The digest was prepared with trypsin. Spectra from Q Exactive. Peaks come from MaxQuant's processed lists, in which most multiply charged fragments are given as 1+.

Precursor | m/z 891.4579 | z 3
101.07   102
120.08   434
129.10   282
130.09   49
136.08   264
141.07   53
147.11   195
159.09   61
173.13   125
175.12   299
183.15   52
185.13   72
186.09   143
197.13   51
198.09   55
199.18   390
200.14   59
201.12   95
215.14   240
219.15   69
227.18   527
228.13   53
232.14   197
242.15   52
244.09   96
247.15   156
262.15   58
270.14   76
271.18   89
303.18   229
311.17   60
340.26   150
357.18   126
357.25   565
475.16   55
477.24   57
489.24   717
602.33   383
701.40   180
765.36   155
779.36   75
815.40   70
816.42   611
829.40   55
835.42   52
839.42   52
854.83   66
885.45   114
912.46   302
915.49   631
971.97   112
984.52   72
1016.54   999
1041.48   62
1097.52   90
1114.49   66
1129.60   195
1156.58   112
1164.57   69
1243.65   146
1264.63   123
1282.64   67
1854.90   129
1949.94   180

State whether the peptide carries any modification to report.
Yes, it bears carbamidomethylation on C5.

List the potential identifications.
LILAC(+57.02)GGEAVNTTENLTVDVLGEAGR
How sure: 99%

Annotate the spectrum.
internal TV-CO (173.13) | y1 (175.12) | internal LA (185.13) | internal LT-H2O (197.13) | a2 (199.18) | internal NL-CO (200.14) | internal TV (201.12) | internal LT (215.14) | b2 (227.18) | internal NL (228.13) | y2 (232.14) | internal EN (244.09) | y3 (303.18) | b3 (340.26) | internal ENL (357.18) | y5 (489.24) | y6 (602.33) | y7 (701.40) | y8 (816.42) | b9 (885.45) | y9 (915.49) | b10 (984.52) | y10 (1016.54) | b13-H2O (1282.64)

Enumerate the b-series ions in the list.
b2, b3, b9 and b10.

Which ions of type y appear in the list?
y1, y2, y3, y5, y6, y7, y8, y9 and y10.

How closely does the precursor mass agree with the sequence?
The theoretical m/z is 891.4568, which gives an error of +1.2 ppm.